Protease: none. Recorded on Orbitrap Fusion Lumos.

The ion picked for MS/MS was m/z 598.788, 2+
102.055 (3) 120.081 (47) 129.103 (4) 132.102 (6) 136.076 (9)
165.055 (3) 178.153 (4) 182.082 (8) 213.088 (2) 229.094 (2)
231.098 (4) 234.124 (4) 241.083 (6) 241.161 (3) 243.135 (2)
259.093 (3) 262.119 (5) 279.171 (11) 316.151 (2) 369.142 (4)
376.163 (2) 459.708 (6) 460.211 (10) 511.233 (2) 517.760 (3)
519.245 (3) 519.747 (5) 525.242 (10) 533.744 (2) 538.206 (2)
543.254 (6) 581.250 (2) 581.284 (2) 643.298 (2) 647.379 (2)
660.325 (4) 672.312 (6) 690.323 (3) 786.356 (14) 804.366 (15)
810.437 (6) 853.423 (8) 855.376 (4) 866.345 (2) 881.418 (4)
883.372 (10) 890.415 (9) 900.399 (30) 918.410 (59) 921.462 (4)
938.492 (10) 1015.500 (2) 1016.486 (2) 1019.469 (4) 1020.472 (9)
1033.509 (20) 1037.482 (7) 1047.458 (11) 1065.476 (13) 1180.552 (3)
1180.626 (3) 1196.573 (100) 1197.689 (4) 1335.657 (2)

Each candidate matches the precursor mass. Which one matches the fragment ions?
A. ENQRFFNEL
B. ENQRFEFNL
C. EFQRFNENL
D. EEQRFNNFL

Pick D, EEQRFNNFL.

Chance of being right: 99%
Peaks accounted for:
a1 102.055
F immonium 120.081
y1 132.102
internal NN 229.094
a2 231.098
internal FN-CO 234.124
b2-H2O 241.083
b2 259.093
internal FN 262.119
y2 279.171
b3-H2O 369.142
internal FNN 376.163
b7 2+ 459.708
b4-H2O 525.242
b4 543.254
b5-H2O 672.312
b5 690.323
b6-H2O 786.356
b6 804.366
a7 890.415
b7-H2O 900.399
b7 918.410
y7-NH3 921.462
y7 938.492
a8 1037.482
b8-H2O 1047.458
b8 1065.476
prec 1196.573